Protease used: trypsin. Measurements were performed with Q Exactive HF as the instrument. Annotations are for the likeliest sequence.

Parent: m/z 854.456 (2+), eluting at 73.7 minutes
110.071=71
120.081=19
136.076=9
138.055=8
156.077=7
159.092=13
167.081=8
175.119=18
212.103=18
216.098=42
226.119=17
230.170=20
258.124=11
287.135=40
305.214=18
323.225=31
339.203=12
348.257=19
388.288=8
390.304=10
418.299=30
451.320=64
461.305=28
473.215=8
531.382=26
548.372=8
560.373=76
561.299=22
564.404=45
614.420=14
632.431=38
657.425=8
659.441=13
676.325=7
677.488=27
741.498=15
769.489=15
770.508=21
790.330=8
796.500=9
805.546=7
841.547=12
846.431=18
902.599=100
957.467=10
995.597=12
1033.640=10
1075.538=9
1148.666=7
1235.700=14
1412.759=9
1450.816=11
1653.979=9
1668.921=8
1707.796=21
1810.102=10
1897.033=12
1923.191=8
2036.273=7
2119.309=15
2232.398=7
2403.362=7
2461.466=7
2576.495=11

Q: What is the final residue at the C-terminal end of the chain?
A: Lysine, i.e. K.

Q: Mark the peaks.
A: 159.092 -> immonium W | 216.098 -> b2 | 287.135 -> b3 | 305.214 -> intact tag | 339.203 -> int PQI | 451.320 -> y1 | 473.215 -> b4 | 564.404 -> y2 | 677.488 -> y3 | 805.546 -> y4 | 902.599 -> y5 | 1033.640 -> y6 | 1148.666 -> y7 | 1235.700 -> y8

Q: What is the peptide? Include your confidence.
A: SQAWSDMPQIIK(tmtpro) (0.99)